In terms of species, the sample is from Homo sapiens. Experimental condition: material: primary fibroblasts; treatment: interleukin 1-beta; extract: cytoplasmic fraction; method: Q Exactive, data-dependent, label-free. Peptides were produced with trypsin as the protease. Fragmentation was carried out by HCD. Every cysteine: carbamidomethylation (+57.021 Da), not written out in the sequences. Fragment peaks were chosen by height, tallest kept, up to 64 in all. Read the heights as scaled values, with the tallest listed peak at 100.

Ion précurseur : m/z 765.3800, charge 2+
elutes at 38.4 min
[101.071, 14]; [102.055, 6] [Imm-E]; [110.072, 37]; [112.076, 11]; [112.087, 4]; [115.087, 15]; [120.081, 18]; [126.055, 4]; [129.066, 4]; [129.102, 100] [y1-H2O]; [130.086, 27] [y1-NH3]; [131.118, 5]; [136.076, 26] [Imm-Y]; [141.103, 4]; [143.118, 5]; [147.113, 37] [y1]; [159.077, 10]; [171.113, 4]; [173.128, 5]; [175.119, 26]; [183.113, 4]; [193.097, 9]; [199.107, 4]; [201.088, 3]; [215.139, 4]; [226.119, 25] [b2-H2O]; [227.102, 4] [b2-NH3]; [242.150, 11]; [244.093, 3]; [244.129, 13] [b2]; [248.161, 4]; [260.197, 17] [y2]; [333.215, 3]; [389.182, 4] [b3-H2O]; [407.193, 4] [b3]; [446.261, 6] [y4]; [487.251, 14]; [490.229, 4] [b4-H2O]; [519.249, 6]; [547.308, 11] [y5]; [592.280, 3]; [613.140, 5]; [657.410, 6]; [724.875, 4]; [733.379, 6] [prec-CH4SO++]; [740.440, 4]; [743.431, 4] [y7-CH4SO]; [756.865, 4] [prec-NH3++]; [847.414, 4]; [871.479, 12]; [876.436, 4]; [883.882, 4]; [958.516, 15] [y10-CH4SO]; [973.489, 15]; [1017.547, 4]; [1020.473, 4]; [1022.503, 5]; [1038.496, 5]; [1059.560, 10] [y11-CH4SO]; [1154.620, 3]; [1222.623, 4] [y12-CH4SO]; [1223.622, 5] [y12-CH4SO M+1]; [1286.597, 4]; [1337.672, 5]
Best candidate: KDYTSGAM[+15.9949]LTGELK
Certainty: confident, 99%
Mods: oxidation on M8; Chemical formula: C65H108N16O24S; Precursor error: +0.7 ppm; Source protein: Tryptophan--tRNA ligase, cytoplasmic (WARS1, P23381); Observed mass: 1528.745 Da; Residues the ladder does not order: K1-D2, T4-L9, G11-E12